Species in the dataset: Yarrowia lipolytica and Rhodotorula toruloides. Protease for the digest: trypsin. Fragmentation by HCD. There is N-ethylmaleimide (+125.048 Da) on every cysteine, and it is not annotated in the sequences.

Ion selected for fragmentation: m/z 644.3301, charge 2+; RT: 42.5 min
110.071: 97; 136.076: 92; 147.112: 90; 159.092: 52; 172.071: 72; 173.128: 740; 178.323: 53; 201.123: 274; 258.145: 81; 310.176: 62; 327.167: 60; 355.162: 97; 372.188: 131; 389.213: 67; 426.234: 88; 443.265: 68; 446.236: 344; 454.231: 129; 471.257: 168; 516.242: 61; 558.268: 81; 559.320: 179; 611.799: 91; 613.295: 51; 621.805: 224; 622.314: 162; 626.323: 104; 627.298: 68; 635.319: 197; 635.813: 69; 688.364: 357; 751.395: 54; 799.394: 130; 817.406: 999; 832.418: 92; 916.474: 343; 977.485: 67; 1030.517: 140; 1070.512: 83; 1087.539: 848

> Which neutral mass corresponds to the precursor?
1286.646 Da, i.e. (m/z − 1.00728) × 2.

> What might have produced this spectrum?
SLGNVEELGGGGAK
Posterior probability: 99%
Not ruled out: none

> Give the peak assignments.
817.406 y(9)
1087.539 y(12)
173.128 a(2)
688.364 y(8)
446.236 y(6)
916.474 y(10)
201.123 b(2)
635.319 precursor-H2O++
559.320 y(7)
471.257 b(5)
1030.517 y(11)
372.188 b(4)
799.394 y(9)-H2O
454.231 b(5)-NH3
355.162 b(4)-NH3
147.112 y(1)
1070.512 b(12)
258.145 b(3)
172.071 int GN
635.813 precursor-NH3++
443.265 a(5)
389.213 y(5)

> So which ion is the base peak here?
That peak, m/z 817.406, is y(9): the last 9 residues (EELGGGGAK), charge 1+.

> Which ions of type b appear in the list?
b2, b3, b4, b5 and b12.

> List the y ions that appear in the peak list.
y1, y5, y6, y7, y8, y9, y10, y11 and y12.